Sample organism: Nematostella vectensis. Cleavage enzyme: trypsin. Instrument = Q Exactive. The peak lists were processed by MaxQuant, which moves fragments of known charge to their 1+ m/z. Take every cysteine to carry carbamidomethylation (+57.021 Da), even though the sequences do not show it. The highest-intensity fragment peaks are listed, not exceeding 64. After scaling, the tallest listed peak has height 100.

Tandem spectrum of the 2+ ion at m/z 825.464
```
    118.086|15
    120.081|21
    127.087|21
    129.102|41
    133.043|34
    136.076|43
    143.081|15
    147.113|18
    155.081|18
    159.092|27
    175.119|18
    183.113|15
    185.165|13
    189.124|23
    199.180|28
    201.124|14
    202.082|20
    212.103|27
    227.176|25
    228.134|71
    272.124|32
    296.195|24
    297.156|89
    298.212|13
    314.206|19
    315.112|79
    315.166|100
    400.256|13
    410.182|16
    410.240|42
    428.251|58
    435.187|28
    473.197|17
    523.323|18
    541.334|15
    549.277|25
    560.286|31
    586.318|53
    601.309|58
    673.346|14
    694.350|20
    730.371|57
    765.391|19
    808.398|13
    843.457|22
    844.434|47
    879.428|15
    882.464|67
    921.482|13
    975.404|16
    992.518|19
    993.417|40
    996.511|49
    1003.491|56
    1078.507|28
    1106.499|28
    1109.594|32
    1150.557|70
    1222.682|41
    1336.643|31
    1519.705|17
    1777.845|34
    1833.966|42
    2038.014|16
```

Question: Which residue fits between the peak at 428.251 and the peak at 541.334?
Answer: Delta = 113.083; match: leucine or isoleucine (L/I) (residue mass 113.084).

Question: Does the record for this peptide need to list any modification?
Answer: No, none to report.

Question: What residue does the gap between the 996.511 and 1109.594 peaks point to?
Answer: The two peaks differ by 113.083; this matches leucine or isoleucine (L/I), residue mass 113.084.

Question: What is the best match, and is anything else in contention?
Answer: INSILLNPSHLSTAAV
Assignment confidence: 99%
Alternative assignments: -

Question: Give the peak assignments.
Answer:
315.166 → b3
297.156 → b3-H2O
228.134 → b2
882.464 → y9
428.251 → b4
996.511 → y10
410.240 → b4-H2O
1222.682 → y12
1109.594 → y11
296.195 → int SIL-H2O
189.124 → y2
314.206 → int SIL
523.323 → b5-H2O
541.334 → b5
118.086 → y1
400.256 → a4

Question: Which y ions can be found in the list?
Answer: y1, y2, y9, y10, y11 and y12.

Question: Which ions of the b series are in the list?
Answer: b2, b3, b4 and b5.

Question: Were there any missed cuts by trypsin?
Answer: Zero.

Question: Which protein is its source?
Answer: Large ribosomal subunit protein bL21m (NEMVEDRAFT_v1g233033, A7SD11), residues 208 to 223; it is shared, with other genes numbering 1.